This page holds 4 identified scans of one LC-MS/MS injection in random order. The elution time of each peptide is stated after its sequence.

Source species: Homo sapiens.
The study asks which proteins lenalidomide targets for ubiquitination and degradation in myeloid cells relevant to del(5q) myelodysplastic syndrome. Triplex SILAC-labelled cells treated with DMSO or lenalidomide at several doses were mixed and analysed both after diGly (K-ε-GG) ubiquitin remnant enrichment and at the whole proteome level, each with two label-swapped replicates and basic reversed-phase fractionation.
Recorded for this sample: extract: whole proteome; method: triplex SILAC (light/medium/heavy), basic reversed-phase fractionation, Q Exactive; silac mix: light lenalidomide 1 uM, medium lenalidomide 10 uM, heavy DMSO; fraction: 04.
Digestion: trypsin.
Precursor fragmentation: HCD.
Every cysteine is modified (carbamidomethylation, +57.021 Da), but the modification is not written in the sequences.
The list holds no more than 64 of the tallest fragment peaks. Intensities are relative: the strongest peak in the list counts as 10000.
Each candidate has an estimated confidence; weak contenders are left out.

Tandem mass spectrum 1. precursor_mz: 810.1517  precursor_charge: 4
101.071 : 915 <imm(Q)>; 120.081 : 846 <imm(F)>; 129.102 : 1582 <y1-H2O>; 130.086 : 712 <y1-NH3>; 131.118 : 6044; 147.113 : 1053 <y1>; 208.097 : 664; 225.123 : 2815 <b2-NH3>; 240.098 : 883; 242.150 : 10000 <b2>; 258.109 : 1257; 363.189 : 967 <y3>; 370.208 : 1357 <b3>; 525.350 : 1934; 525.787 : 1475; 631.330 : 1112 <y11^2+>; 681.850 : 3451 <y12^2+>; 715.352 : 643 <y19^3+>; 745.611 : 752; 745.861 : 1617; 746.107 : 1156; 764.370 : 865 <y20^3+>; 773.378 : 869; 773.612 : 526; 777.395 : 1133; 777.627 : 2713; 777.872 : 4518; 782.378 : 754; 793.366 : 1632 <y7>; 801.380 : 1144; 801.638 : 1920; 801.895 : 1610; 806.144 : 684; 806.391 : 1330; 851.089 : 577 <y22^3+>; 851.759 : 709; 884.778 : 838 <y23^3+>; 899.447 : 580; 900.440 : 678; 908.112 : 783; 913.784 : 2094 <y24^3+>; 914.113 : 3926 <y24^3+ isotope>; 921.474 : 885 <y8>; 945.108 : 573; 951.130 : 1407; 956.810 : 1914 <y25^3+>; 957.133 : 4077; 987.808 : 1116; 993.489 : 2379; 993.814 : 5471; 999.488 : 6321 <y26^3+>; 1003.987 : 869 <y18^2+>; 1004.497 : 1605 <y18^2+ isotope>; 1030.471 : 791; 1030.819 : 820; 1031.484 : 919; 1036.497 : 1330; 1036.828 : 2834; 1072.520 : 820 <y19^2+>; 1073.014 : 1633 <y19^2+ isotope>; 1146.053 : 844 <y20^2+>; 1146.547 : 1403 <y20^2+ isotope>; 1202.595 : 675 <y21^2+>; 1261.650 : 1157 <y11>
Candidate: LQQESTFLFHGNKTEDTPDKKMEVASEK (98%)
Retention time: 41.2 min

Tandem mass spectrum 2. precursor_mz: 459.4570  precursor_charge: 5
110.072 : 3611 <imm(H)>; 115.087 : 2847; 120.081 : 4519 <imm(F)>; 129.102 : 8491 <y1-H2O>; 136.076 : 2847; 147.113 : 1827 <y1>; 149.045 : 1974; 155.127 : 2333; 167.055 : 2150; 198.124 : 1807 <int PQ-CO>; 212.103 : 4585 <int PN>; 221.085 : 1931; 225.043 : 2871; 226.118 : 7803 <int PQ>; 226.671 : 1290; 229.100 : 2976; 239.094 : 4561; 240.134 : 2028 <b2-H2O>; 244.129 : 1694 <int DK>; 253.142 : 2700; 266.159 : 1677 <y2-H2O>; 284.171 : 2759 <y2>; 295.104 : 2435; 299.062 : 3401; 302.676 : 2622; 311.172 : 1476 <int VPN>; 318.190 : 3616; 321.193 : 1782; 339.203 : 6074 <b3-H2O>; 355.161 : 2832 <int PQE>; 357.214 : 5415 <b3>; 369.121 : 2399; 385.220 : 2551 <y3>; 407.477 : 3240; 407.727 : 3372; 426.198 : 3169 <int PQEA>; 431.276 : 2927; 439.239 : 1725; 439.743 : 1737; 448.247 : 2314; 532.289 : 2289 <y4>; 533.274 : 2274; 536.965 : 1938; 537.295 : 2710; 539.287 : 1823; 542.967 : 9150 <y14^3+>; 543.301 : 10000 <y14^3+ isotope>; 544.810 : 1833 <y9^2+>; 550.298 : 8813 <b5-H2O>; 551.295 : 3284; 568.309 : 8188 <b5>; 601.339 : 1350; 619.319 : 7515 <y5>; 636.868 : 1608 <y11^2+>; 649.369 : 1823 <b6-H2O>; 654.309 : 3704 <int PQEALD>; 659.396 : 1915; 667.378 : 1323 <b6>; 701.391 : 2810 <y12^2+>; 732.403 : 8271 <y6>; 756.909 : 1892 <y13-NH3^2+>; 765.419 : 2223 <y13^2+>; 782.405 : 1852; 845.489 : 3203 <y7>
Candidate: EKVPNVPQEALDKLLSFTHK (99%)
Retention time: 82.4 min

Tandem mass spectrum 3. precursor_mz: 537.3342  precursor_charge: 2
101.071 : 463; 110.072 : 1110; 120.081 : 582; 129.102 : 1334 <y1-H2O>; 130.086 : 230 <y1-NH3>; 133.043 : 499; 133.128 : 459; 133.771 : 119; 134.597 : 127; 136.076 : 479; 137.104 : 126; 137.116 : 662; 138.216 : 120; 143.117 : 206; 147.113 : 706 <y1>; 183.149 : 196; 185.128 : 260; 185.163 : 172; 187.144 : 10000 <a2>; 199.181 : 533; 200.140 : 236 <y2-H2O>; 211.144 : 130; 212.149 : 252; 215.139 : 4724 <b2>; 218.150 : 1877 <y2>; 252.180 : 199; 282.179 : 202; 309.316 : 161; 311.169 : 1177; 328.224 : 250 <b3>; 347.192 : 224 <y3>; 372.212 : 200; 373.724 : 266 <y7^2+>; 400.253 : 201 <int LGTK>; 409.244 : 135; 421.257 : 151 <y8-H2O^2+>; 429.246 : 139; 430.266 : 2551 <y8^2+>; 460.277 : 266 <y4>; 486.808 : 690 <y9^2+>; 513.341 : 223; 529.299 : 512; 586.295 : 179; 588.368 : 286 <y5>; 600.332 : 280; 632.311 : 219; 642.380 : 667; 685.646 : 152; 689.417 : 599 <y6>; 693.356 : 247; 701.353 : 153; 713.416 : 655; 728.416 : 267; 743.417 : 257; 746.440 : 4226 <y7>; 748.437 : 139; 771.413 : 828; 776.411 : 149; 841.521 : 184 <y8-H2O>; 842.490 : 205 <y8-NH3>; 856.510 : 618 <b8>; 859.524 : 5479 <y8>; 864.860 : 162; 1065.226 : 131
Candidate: TLLGTKLEAK (99%)
Retention time: 34.0 min

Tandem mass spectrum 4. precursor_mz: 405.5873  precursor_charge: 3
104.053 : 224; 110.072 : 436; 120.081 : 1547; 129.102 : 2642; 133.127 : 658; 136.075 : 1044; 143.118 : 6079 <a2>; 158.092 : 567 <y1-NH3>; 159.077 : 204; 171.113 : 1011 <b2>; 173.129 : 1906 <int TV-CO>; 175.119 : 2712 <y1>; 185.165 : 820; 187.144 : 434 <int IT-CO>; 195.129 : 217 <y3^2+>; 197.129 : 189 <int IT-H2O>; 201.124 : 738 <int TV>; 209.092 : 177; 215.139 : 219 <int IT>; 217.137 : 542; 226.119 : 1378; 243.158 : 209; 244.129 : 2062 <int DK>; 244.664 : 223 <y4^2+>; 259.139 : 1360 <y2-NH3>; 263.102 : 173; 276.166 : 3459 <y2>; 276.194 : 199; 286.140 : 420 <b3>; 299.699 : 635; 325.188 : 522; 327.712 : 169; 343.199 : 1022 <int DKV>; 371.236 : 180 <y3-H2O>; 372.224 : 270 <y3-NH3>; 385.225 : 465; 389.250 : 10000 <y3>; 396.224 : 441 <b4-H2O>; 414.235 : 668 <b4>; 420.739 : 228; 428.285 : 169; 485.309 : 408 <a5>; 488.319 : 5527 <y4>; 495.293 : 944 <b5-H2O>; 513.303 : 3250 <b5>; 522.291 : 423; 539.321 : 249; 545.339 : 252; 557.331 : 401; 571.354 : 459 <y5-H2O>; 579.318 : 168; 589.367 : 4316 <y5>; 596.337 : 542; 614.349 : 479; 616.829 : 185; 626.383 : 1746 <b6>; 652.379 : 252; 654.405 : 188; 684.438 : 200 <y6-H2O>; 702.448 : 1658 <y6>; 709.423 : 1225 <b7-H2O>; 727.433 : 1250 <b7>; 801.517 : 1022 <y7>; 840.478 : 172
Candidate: GLDKVITVLTR (99%)
Retention time: 63.6 min